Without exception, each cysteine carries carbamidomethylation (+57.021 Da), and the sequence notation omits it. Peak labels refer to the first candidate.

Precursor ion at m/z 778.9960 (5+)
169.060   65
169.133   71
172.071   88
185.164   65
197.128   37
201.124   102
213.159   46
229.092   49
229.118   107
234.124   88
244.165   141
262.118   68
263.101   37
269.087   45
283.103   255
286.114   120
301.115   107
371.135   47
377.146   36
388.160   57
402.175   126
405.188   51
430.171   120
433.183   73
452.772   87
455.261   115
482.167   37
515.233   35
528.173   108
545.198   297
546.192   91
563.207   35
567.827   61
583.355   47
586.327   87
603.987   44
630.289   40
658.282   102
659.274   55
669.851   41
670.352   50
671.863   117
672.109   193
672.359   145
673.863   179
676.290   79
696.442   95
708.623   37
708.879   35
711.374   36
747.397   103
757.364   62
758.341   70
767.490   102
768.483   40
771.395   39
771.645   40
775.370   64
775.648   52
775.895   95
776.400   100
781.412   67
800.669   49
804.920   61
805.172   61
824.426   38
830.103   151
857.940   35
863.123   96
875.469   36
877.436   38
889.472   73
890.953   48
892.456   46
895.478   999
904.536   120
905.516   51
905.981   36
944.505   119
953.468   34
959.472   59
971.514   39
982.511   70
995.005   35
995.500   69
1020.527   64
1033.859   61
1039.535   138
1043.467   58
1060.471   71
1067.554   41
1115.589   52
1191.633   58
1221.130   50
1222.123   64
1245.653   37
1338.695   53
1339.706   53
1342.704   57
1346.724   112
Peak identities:
| m/z | ion |
|---|---|
| 169.06 | b2-H2O |
| 169.13 | int. PV-CO |
| 172.07 | int. GN |
| 185.16 | int. LV-CO |
| 197.13 | int. PV |
| 201.12 | int. DL-CO |
| 213.16 | int. LV |
| 229.09 | int. NN |
| 229.12 | int. DL |
| 234.12 | int. NF-CO |
| 244.17 | y2 |
| 262.12 | int. NF |
| 263.10 | int. FD |
| 283.10 | b3-H2O |
| 286.11 | int. GNN |
| 301.12 | b3 |
| 377.15 | int. NFD |
| 430.17 | b4-H2O |
| 433.18 | int. GNNF |
| 452.77 | y8++ |
| 455.26 | y4 |
| 545.20 | b5-H2O |
| 546.19 | b5-NH3 |
| 563.21 | b5 |
| 567.83 | y10++ |
| 583.36 | y5 |
| 603.99 | y16+++ |
| 658.28 | b6-H2O |
| 659.27 | b6-NH3 |
| 673.86 | y12++ |
| 676.29 | b6 |
| 696.44 | y6 |
| 747.40 | y13++ |
| 758.34 | b7-NH3 |
| 767.49 | y7 |
| 775.37 | b7 |
| 830.10 | y21+++ |
| 863.12 | y22+++ |
| 895.48 | y23+++ |
| 904.54 | y8 |
| 944.51 | y24+++ |
| 982.51 | y25+++ |
| 1020.53 | y26+++ |
| 1039.54 | y27+++ |
| 1060.47 | b10 |
| 1342.70 | y23++ |
| 1346.72 | y12 |
Peptide: EGNFDLVGNNFPVFFIRDGMKFPDMVHALKPNPK (high)
Mods: none; Formula: C180H268N46O47S2; Monoisotopic mass: 3889.9436 Da; Mass error: -0.0 ppm; Intensity explained: 63%; Bond coverage: 20 of 33; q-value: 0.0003; Measured neutral mass: 3889.944 Da; Order taken from the database: E1-N3, F4-D5, F14-D18, G19-K21, P23-D24, M25-V26, P31-N32, P33-K34

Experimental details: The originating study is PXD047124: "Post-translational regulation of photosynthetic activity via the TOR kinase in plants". Sample species: Nicotiana benthamiana. Conditions of this sample: material: leaf; treatment: vehicle (DMSO). The peptides come from proteins digested with trypsin. The mass spectrometer used was Q Exactive, with HCD as the fragmentation method.